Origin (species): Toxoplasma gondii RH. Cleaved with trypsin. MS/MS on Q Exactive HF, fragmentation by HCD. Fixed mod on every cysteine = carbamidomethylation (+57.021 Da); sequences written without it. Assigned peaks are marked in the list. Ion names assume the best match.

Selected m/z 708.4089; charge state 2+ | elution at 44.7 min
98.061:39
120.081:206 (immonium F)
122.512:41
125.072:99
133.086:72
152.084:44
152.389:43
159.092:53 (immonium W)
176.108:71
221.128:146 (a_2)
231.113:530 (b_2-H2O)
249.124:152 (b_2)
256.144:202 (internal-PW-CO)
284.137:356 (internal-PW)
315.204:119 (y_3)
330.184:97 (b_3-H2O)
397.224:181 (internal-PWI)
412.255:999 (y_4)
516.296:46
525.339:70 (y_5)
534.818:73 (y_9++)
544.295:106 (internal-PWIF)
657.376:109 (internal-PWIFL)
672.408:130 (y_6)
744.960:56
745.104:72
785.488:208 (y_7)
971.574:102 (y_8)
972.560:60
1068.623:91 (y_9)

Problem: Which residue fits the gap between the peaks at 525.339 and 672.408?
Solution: Gap: 147.069 | Match: phenylalanine (F) | Residue mass: 147.068

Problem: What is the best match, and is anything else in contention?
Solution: {"FTVPWIFLPPAK": "high"}

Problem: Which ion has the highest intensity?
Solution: Peak m/z 412.255 -> y_4: the last 4 residues (PPAK), charge 1+.

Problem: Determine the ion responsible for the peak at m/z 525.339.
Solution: m/z: 525.339 | Ion: y_5 | Description: the last 5 residues (LPPAK), charge 1+

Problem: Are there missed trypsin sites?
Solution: No site was missed.

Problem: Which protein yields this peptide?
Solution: SRS57 (BN1205_069910, A0A0F7V6G5), residues 166 to 177.